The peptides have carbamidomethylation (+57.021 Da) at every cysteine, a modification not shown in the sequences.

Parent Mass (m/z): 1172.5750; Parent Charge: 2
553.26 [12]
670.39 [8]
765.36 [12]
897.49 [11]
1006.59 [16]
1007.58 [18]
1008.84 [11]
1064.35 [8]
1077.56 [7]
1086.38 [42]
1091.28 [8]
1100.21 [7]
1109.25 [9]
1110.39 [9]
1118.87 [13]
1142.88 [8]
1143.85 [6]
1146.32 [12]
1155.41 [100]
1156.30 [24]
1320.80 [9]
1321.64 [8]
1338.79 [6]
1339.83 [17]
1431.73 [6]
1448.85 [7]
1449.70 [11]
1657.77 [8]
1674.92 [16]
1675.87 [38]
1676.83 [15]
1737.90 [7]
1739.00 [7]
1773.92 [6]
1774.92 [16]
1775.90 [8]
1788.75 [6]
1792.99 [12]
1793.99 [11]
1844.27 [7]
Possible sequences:
1. EAKDLLPEGFTHPGSPN[+0.9840]GTFTK, very likely, 90%
Modified residues: deamidation on N17 | Mass error: -1.2 ppm | Matched intensity: 25% | Cleavages seen: 6 of 21 | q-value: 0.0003 | Protein: Isoleucine--tRNA ligase (ileS, A6QG93) | Taxon: Staphylococcus aureus | Measured neutral mass: 2343.135 Da | Stretches of unproven order: E1-K3, D4-L6, P7-E8, G9-H12, P13-S15, P16-N17, G18-K22
Annotation:
553.26: y5
765.36: y7 +PN[+0.9840]
1006.59: y10 +PGS
1448.85: y14
1674.92: y16 +PE
1008.84: y19 2+ +DLL
670.39: b6
1338.79: b12
1431.73: y14-NH3
1657.77: y16-NH3
1320.80: b12-H2O
1773.92: b17-H2O
1774.92: b17-NH3
1775.90: b17-NH3 13C

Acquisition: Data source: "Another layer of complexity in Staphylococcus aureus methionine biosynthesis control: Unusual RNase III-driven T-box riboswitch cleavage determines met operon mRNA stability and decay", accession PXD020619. The sample under study is from Staphylococcus aureus subsp. aureus str. Newman. Sample conditions: strain: Newman; material: cells; medium: chemically defined medium without methionine; treatment: methionine addition after methionine deprivation; dose: 10 mM methionine; time: 240 min after methionine addition; method: Orbitrap Elite, label-free. Enzyme used for proteolysis: trypsin. Fragmentation was carried out by CID. Fragment tolerance: 0.5 m/z.